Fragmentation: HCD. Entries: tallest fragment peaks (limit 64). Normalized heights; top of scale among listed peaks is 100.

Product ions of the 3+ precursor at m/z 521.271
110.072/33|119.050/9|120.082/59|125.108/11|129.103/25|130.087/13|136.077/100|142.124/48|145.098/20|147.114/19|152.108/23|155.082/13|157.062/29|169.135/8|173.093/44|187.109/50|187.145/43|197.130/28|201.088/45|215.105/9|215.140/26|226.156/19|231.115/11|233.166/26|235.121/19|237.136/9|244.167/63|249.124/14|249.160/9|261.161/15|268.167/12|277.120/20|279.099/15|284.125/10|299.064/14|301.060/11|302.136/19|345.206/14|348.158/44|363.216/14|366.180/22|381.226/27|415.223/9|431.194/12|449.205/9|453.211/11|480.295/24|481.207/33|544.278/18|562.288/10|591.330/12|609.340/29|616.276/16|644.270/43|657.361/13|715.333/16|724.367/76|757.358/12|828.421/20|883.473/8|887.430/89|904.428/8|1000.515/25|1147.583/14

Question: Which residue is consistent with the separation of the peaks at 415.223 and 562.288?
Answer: The gap equals 147.065 and corresponds to phenylalanine (F), which has a residue mass of 147.068.

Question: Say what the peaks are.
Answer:
y1 +K 147.114
y2 +P 244.167
y3 +H 381.226
y4 +V 480.295
y5 +E 609.340
y6 +D 724.367
y7 +Y 887.430
y8 +L 1000.515
y9 +F 1147.583
b2 +LT 215.140
b4 +AE 415.223
b5 +F 562.288
y1-18 129.103
y1-17 130.087
y2-18 226.156
y3-18 363.216
y5-18 591.330
b2-18 197.130
b3-18 268.167
b5-18 544.278
b6-18 657.361
a2 187.145
internal TA-28 145.098
internal TA-18 155.082
internal TA 173.093
internal AE 201.088
internal FL-28 233.166
internal HP 235.121
internal VH 237.136
internal EF-28 249.124
internal FL 261.161
internal EF 277.120
internal YD 279.099
internal TAE-18 284.125
internal TAE 302.136
internal AEF 348.158
internal EVH 366.180
internal TAEF 449.205
internal DEVH 481.207
imm. H 110.072
imm. F 120.082
imm. Y 136.077

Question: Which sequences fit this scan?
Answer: LTAEFLYDEVHPK
Estimated probability: 99%

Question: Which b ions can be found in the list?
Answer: b2, b4 and b5.